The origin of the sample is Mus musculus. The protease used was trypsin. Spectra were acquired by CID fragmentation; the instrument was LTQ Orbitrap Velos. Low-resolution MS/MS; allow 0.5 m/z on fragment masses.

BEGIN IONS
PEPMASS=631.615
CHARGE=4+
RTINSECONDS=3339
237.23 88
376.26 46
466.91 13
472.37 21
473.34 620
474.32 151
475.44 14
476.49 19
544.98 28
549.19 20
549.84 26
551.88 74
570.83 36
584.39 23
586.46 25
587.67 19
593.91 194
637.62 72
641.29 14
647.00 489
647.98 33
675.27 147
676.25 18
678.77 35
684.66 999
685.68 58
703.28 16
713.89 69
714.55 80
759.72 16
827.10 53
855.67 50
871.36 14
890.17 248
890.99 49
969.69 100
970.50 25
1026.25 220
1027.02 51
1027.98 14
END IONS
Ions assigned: 376.26: y(1) +K(+229.16); 473.34: y(2) +P; 237.23: y(2)++; 586.46: y(3) +L; 584.39: b(4); 544.98: b(8)++; 713.89: b(11)++ +PQL; 827.10: b(13)++ +PE; 855.67: b(14)++ +G; 969.69: b(15)++ +C(+125.05); 647.00: b(15)+++; 1026.25: b(16)++ +L; 684.66: b(16)+++; 474.32: y(2) isotope
Ranked matches: {"(+229.16)-AGLLPNHRPQLPEGC(+125.05)LPK(+229.16)": "99%"}
Modifications: a TMT 6/10/11-plex tag on the N-terminus, N-ethylmaleimide on C15 and a TMT 6/10/11-plex tag on K18
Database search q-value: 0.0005
From protein: Large ribosomal subunit protein mL66 (Mrps18a, Q99N85)
Position in protein: 125-142
Order taken from the database: A1-L4, P5-R8, P9-L11, P12-E13